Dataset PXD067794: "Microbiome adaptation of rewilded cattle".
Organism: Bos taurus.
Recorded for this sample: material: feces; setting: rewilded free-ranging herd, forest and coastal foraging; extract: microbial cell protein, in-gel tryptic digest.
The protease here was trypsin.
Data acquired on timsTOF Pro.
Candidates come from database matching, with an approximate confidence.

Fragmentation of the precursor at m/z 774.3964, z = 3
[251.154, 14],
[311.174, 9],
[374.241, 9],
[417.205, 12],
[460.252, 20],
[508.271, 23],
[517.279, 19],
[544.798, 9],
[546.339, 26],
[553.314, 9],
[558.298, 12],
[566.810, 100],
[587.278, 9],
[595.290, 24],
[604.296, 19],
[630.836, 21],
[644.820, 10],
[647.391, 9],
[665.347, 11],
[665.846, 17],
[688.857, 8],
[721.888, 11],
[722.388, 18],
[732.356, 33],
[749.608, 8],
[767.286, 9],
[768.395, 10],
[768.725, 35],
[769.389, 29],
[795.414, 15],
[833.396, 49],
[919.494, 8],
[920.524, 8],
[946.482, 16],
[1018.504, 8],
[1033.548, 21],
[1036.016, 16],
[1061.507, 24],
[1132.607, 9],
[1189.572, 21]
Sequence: HIPVVTQGSNVQS(+27.99)LTQDDGVAK, probability 90%
Modified residues: formylation on S13
Elemental formula: C98H161N29O36
Precursor mass error: +0.6 ppm
Intensity explained: 79%
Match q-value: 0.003
Observed mass: 2320.167 Da
Interpreted peaks: 374.241 (y4); 604.296 (y6 +DD); 732.356 (y7 +Q); 833.396 (y8 +T); 417.205 (y8++); 946.482 (y9 +L); 1061.507 (y10 +S(+27.99)); 1189.572 (y11 +Q); 595.290 (y11++); 644.820 (y12++ +V); 1036.016 (y20++); 251.154 (b2 +HI); 546.339 (b5 +PVV); 647.391 (b6 +T); 919.494 (b9 +QGS); 460.252 (b9++); 1033.548 (b10 +N); 517.279 (b10++); 1132.607 (b11 +V); 566.810 (b11++); 630.836 (b12++ +Q); 795.414 (b15++ +S(+27.99)LT); 587.278 (y6-NH3); 508.271 (b10-H2O++); 558.298 (b11-NH3++); 768.395 (precursor-H2O+++); 768.725 (precursor-NH3+++)